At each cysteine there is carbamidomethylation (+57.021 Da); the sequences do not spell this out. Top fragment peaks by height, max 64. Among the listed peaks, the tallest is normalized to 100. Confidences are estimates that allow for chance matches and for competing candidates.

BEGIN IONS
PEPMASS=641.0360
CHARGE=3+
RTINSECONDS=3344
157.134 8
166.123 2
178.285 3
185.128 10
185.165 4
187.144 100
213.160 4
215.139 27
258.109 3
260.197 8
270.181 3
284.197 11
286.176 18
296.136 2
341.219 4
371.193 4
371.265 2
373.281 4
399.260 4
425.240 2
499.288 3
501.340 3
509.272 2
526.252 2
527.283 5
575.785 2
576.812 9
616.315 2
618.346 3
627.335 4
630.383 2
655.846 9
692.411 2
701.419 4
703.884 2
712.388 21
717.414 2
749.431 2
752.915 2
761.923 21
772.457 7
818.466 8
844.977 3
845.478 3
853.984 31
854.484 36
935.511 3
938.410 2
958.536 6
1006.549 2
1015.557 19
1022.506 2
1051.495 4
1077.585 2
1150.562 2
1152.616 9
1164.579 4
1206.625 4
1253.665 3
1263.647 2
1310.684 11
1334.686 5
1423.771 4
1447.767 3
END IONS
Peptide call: TIAIVIGTHGWAAEQLLK
Estimated probability: 99%
Alternatives: -
Theoretical neutral mass: 1920.0833 Da; Share of listed intensity explained: 86%; Protein match: PTS system mannose-specific EIIAB component (manX, P69799); Taxon: Escherichia coli; Precursor neutral mass: 1920.086 Da; Residues whose order the peaks leave open: T1-I2, L17-K18
Marked peaks: y3^2 187.144; y16^2 13C 854.484; y16^2 853.984; b2 215.139; y13^2 712.388; y14^2 761.923; y9 1015.557; b3 286.176; y12 1310.684; int(AIV) 284.197; int(IA) 185.128; y12^2 655.846; y10 1152.616; y10^2 576.812; y15^2 818.466; int(IA-CO) 157.134; y2 260.197; y7 772.457; y8 958.536; y6 701.419; b4 399.260; y3 373.281; int(IV-CO) 185.165; y11^2 627.335; int(IV) 213.160; y13 1423.771; int(EQL) 371.193; y16-NH3^2 845.478; int(EQ) 258.109; int(VIG) 270.181; y4 501.340; y11 1253.665; y16-H2O^2 844.977; a4 371.265; y5 630.383; y14-H2O^2 752.915; int(GTH) 296.136

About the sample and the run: Organism: Escherichia coli. Enzyme: trypsin. MS used: Orbitrap Fusion Lumos.